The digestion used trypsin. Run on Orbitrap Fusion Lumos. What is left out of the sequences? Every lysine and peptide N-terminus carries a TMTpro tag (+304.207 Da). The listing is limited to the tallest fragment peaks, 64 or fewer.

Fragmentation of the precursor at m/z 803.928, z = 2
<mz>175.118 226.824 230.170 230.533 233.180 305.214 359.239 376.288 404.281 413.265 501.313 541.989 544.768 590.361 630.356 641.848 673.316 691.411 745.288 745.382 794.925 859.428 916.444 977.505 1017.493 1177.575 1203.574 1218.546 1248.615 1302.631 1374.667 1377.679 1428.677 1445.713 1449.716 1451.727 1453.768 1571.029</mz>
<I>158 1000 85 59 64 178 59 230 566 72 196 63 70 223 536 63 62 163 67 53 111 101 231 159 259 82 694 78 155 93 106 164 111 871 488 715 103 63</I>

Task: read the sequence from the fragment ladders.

From precursor m/z 803.928 and charge 2+, the neutral mass comes to 1605.841 Da.

y ions read from the C-terminal end; the starting point is water plus a proton (19.018):
y1 175.118: +156.100 = R
y3 359.239: +184.121 = possibly A + L/I
y5 501.313: +142.074 = possibly A + A
y6 630.356: +129.043 = E
y7 745.382: +115.026 = D
y? 859.428: +114.046 = possibly N, or G + G
y? 916.444: +57.016 = G
y? 1017.493: +101.049 = T
y? 1203.574: +186.081 = W
MH+ - last y ion: 403.27 = V with the terminal +304.21

From a start of one proton (1.007), the b ions read from the N-terminal end:
b1 404.281: +403.274 = V with the terminal +304.21
b2 590.361: +186.080 = W
b3 691.411: +101.050 = T
b? 977.505: +286.094 = unidentified residues
b? 1177.575: +200.070 = possibly A + E, or C + P
b? 1248.615: +71.040 = A
What remains between the final b ion and the whole peptide (MH+, less water)? 340.22 = unidentified residues

Across the two ladders, b 1177.575 to the complement of y 501.313: 71.03 = A

Partial sequence: VWTG{114.046}DEAA{184.121}R.

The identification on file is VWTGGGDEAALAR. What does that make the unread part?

GG weighs 114.043, for the gap of 114.046.
LA weighs 184.121, for the gap of 184.121.
Whole peptide: calculated 1605.844 Da, measured 1605.841.

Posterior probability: 0.99
Marked peaks:
| m/z | ion |
|---|---|
| 175.118 | y1 |
| 305.214 | tag ion |
| 359.239 | y3 |
| 376.288 | a1 |
| 404.281 | b1 |
| 501.313 | y5 |
| 590.361 | b2 |
| 630.356 | y6 |
| 691.411 | b3 |
| 745.382 | y7 |
| 794.925 | prec-18^2 |
| 859.428 | y9 |
| 916.444 | y10 |
| 977.505 | b7 |
| 1017.493 | y11 |
| 1177.575 | b9 |
| 1203.574 | y12 |
| 1248.615 | b10 |